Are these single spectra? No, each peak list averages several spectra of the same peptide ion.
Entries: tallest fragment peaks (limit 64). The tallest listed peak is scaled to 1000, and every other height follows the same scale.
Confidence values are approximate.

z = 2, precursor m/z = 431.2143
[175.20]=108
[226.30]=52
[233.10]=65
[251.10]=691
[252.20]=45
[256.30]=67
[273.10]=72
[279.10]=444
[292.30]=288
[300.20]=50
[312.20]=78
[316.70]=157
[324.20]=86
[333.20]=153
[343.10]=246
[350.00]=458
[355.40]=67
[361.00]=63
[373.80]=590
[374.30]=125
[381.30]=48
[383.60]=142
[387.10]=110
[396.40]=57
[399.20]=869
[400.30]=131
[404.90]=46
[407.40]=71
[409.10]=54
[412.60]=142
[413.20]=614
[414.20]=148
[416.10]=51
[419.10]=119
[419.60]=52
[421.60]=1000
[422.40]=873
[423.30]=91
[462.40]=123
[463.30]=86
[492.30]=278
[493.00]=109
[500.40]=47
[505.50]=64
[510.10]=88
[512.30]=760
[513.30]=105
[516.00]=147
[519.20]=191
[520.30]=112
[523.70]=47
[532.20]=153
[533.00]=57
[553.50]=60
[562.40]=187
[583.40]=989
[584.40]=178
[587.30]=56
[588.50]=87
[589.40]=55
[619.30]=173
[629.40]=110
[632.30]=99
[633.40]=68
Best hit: DYALSHR [0.99]
Formula: C37H56N12O12
Intensity explained: 45%
Bond coverage: 6 of 6
Residues the ladder does not order: none
Assignments: y1+ = 175.20 | y2+ = 312.20 | y3+ = 399.20 | y4+ = 512.30 | y5+ = 583.40 | y5++ = 292.30 | y6++ = 373.80 | b2+ = 279.10 | b3+ = 350.00 | y3-H2O+ = 381.30 | b5-H2O+ = 532.20 | a2+ = 251.10 | y3+ iso1 = 400.30 | y4+ iso1 = 513.30 | y5+ iso1 = 584.40

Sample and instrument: The sample originates from Schizosaccharomyces pombe. The experiment used CID for fragmentation. MS2 resolution: low (0.5 m/z tolerance).